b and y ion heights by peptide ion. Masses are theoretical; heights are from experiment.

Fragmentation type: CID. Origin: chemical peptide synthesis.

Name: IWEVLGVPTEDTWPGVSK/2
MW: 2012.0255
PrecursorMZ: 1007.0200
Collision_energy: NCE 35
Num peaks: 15
429.21 2 b3+
487.29 14 y5+
528.28 4 b4+
641.37 5 b5+
673.37 2 y6+
698.39 8 b6+
774.41 1 y7+
797.46 38 b7+
889.44 2 y8+
1216.58 100 y11+
1315.65 5 y12+
1372.67 18 y13+
1485.76 4 y14+
1526.75 8 b13+
1779.90 2 b16+

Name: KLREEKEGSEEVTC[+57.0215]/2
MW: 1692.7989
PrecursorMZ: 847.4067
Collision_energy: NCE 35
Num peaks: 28
280.10 10 y2+
379.16 2 y3+
398.29 3 b3+
457.26 1 b7++
508.21 2 y4+
527.33 8 b4+
529.29 1 b9++
593.81 7 b10++
656.37 18 b5+
658.33 25 b11++
707.86 100 b12++
726.82 11 y12++
758.39 72 b13++
781.30 5 y7+
783.36 12 y13++
784.47 24 b6+
910.35 4 y8+
913.51 25 b7+
970.53 7 b8+
1038.44 10 y9+
1057.56 4 b9+
1167.48 5 y10+
1186.61 16 b10+
1296.53 3 y11+
1315.65 14 b11+
1414.72 21 b12+
1452.63 2 y12+
1515.76 1 b13+

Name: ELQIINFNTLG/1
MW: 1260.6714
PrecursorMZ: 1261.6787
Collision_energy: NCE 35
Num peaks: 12
484.28 3 b4+
597.36 4 b5+
665.33 5 y6+
711.40 5 b6+
778.41 2 y7+
858.47 20 b7+
891.49 2 y8+
972.51 8 b8+
1019.55 2 y9+
1073.56 35 b9+
1132.64 1 y10+
1186.65 100 b10+

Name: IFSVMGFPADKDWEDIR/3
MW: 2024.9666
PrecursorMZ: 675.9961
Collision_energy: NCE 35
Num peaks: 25
261.16 8 b2+
288.20 10 y2+
348.19 2 b3+
403.23 1 y3+
447.26 2 b4+
481.24 1 y7++
532.27 3 y4+
578.30 3 b5+
622.80 11 y10++
635.32 1 b6+
654.82 4 b12++
696.33 6 y11++
718.35 2 y5+
724.84 35 y12++
747.86 2 b13++
782.39 2 b7+
790.36 34 y13++
812.38 1 b14++
833.38 2 y6+
839.90 11 y14++
869.89 8 b15++
883.41 100 y15++
926.43 1 b16++
956.95 9 y16++
961.47 1 y7+

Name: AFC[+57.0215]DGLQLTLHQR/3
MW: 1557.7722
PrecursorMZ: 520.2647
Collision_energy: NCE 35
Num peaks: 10
219.11 5 b2+
379.14 3 b3+
384.23 1 y6++
448.26 3 y7++
494.17 1 b4+
504.80 2 y8++
533.31 6 y9++
590.83 13 y10++
670.84 100 y11++
744.37 2 y12++

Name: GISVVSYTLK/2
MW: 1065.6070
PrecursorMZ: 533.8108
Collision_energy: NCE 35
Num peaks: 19
171.11 8 b2+
258.14 8 b3+
260.20 5 y2+
355.71 3 y6++
357.21 12 b4+
361.24 8 y3+
405.24 5 y7++
448.76 24 y8++
456.28 24 b5+
505.30 30 y9++
524.31 65 y4+
543.31 10 b6+
611.34 59 y5+
706.38 17 b7+
710.41 100 y6+
807.42 4 b8+
809.48 22 y7+
896.51 75 y8+
920.51 4 b9+

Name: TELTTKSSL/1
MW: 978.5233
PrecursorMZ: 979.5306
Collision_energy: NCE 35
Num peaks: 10
344.18 17 b3+
434.26 21 y4+
445.23 15 b4+
535.31 15 y5+
546.28 13 b5+
636.36 17 y6+
674.37 31 b6+
749.44 28 y7+
761.40 100 b7+
848.44 42 b8+

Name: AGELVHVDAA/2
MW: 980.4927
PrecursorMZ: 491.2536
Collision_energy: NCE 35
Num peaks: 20
161.09 4 y2+
258.11 8 b3+
276.12 2 y3+
353.70 5 b7++
371.19 12 b4+
375.19 3 y4+
411.21 8 b8++
427.22 5 y8++
446.73 100 b9++
455.74 5 y9++
470.26 17 b5+
512.25 22 y5+
607.32 9 b6+
611.31 26 y6+
706.39 14 b7+
724.40 16 y7+
821.42 27 b8+
853.44 4 y8+
892.45 19 b9+
910.46 3 y9+

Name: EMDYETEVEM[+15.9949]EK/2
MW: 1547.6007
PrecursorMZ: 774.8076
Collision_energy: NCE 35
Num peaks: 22
261.09 3 b2+
276.16 4 y2+
376.12 4 b3+
423.19 21 y3+
505.72 2 y8++
539.18 4 b4+
552.23 51 y4+
587.25 7 y9++
644.77 4 y10++
651.30 59 y5+
668.22 13 b5+
710.29 4 y11++
780.34 8 y6+
881.39 100 y7+
898.31 9 b7+
997.38 13 b8+
1010.43 52 y8+
1126.42 7 b9+
1173.50 13 y9+
1273.46 3 b10+
1288.52 19 y10+
1402.50 3 b11+

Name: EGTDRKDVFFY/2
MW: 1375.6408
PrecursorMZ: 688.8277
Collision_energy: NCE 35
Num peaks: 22
280.13 1 b5++
329.15 39 y2+
344.17 2 b6++
401.69 2 b7++
403.15 5 b4+
451.22 11 b8++
476.22 8 y3+
487.76 21 y7++
524.76 24 b9++
545.27 2 y8++
559.25 8 b5+
575.29 100 y4+
595.80 4 y9++
598.29 94 b10++
624.31 55 y10++
802.37 26 b7+
818.41 3 y6+
901.44 47 b8+
974.51 23 y7+
1048.51 53 b9+
1089.54 1 y8+
1195.57 4 b10+

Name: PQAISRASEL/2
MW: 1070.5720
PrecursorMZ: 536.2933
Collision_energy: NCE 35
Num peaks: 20
226.12 39 b2+
261.14 3 y2+
297.16 24 b3+
327.19 2 b6++
348.18 3 y3+
406.22 13 b8++
410.24 11 b4+
419.21 2 y4+
470.75 84 b9++
487.77 4 y9++
497.27 3 b5+
575.31 5 y5+
653.37 5 b6+
662.35 31 y6+
724.41 7 b7+
775.43 30 y7+
811.44 11 b8+
846.47 100 y8+
940.48 5 b9+
974.53 7 y9+

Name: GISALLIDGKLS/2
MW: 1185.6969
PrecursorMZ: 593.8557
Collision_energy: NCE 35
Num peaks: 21
219.13 9 y2+
329.18 2 b4+
347.23 4 y3+
404.25 10 y4+
442.27 12 b5+
484.79 47 b10++
508.80 2 y10++
519.28 26 y5+
541.33 80 b11++
555.35 28 b6+
565.34 11 y11++
632.36 22 y6+
668.43 26 b7+
745.45 17 y7+
783.46 11 b8+
840.48 5 b9+
858.53 5 y8+
929.57 2 y9+
968.58 100 b10+
1016.60 4 y10+
1081.66 38 b11+

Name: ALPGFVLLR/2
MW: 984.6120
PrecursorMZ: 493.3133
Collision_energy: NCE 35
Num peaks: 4
185.13 2 b2+
401.29 100 y3+
698.42 1 b7+
801.50 11 y7+